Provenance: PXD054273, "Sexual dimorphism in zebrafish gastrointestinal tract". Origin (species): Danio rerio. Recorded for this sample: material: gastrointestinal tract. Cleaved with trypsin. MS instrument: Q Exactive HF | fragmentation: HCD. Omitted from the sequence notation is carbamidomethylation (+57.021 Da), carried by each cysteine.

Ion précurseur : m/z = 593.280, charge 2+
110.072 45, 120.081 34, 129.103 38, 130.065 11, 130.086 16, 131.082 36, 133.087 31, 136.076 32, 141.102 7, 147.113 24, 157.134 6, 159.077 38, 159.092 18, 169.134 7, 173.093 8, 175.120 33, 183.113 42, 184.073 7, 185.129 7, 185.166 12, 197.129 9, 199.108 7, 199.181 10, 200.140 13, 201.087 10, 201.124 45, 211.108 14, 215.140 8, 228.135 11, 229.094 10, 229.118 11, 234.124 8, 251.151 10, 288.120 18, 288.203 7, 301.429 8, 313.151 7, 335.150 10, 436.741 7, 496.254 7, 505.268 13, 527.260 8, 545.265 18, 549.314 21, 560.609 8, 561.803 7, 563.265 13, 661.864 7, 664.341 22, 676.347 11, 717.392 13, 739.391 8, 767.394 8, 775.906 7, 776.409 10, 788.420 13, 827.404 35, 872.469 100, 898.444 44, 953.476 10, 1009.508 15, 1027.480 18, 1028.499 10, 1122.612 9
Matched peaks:
898.44,y7
159.08,b2
131.08,a2
827.40,y6
120.08,imm F
175.12,y1
136.08,imm Y
664.34,y5
549.31,y4
1027.48,y8
288.12,b3
288.20,y2
Putative peptide: SAEAYDNFLR
Est. probability: 99%
Lower-ranked matches: none close
Formula: C52H76N14O18
Matched intensity: 30%
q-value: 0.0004